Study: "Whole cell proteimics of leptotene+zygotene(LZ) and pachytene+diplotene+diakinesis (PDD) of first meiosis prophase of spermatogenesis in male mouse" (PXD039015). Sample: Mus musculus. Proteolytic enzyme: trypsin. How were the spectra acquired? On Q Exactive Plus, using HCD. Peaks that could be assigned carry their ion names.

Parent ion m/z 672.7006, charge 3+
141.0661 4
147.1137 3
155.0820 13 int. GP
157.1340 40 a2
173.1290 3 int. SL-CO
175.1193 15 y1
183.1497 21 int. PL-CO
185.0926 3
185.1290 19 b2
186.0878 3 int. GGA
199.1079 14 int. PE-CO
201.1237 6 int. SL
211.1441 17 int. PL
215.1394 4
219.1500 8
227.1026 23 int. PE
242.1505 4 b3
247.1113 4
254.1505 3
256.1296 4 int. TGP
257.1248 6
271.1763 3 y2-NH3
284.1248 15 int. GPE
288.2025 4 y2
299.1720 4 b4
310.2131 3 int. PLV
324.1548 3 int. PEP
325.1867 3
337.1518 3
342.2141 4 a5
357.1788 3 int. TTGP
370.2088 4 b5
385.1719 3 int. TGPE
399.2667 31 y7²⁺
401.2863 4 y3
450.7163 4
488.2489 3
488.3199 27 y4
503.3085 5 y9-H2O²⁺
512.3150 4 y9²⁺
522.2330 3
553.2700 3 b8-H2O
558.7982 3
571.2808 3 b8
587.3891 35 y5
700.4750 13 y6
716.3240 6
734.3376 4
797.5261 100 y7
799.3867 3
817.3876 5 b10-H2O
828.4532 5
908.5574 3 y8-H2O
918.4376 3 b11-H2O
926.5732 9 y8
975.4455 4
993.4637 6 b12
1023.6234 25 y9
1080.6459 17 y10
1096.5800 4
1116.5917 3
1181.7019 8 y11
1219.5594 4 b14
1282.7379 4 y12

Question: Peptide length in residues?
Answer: A total of 21 residues.

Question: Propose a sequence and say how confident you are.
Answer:
- ALGGASGGYTTGPEPLVSLLR, probability 99%

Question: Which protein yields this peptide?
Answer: 2-amino-3-ketobutyrate coenzyme A ligase, mitochondrial (Gcat, O88986), residues 263 to 283.